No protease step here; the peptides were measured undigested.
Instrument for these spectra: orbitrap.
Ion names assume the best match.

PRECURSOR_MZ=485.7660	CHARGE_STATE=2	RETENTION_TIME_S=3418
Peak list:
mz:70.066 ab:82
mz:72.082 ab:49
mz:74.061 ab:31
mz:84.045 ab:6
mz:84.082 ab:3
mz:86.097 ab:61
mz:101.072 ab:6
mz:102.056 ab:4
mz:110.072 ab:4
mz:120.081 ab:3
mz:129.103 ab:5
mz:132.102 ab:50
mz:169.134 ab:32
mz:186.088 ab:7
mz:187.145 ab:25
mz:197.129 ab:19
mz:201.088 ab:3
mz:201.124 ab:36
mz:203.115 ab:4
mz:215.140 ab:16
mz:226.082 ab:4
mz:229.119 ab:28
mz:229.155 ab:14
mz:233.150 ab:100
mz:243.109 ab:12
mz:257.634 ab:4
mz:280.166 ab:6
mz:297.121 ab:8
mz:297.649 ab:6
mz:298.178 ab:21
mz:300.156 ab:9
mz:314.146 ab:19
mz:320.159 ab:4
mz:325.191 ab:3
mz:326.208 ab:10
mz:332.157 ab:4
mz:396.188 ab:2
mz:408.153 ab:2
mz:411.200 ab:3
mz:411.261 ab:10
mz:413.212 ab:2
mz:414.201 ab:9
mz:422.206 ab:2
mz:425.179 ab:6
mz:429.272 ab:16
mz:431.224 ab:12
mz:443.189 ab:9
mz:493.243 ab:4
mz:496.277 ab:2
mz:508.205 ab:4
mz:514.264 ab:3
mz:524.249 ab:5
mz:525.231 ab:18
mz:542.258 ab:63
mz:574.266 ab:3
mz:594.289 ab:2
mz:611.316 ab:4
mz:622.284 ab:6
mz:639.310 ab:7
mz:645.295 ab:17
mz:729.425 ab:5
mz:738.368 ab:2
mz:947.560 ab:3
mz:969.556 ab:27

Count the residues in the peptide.
Length: 9 residues.

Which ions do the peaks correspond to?
y1 = 132.10, y2 = 233.15, y4 = 429.27, b2 = 229.12, b3 = 300.16, b4 = 414.20, b5 = 542.26, b6 = 639.31, y2-H2O = 215.14, y4-H2O = 411.26, b4-H2O = 396.19, b5-H2O = 524.25, b5-NH3 = 525.23, b6-NH3 = 622.28, a2 = 201.12, a5 = 514.26, a6 = 611.32, internal PV-CO = 169.13, internal AN = 186.09, internal PV = 197.13, internal EA = 201.09, internal NQ = 243.11, internal PVT-H2O = 280.17, internal PVT = 298.18, internal ANQ = 314.15, internal QPV = 325.19, internal ANQP = 411.20, internal EANQ = 443.19, P immonium = 70.07, V immonium = 72.08, T immonium = 74.06, E-H2O immonium = 84.05, L/I immonium = 86.10, Q immonium = 101.07, E immonium = 102.06

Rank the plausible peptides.
VEANQPVTI [almost certain, 99%]